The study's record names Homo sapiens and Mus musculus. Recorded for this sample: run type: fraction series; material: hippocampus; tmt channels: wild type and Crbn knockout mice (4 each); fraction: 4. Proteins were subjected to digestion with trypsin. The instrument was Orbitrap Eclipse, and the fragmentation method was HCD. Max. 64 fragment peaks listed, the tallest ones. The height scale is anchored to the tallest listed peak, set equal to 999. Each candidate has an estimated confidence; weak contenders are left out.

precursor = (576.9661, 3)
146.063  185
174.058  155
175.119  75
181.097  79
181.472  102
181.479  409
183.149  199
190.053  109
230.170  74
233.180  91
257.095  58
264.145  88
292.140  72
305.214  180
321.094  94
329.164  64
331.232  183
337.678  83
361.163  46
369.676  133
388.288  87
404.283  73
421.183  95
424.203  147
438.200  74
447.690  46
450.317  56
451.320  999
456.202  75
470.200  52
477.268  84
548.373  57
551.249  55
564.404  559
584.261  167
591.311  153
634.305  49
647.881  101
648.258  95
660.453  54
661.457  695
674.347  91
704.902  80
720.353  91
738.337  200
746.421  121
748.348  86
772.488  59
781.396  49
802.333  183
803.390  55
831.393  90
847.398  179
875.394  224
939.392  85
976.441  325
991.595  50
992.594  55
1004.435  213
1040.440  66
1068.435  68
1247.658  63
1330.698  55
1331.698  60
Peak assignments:
451.320  y1
564.404  y2
661.457  y3
331.232  y3²⁺
647.881  y9²⁺
704.902  y10²⁺
174.058  b1
321.094  b2
648.258  b5
802.333  b7
939.392  b8
470.200  b8²⁺
1068.435  b9
772.488  y4-H2O
257.095  b2-CH4SO
584.261  b5-CH4SO
738.337  b7-CH4SO
875.394  b8-CH4SO
1004.435  b9-CH4SO
146.063  a1
1040.440  a9
292.140  int. PGH
421.183  int. PGHE
305.214  tag ion
Top candidate: [+42.0106]-MM[+15.9949]NGRPGHEPLK[+304.2071] - likely, 80% or [+42.0106]-M[+15.9949]MNGRPGHEPLK[+304.2071] - unlikely, 20%
The doubt is over which residue is modified.
Source protein: NADH dehydrogenase [ubiquinone] 1 subunit C2 (Ndufc2, Q9CQ54)
Measured neutral mass: 1727.876 Da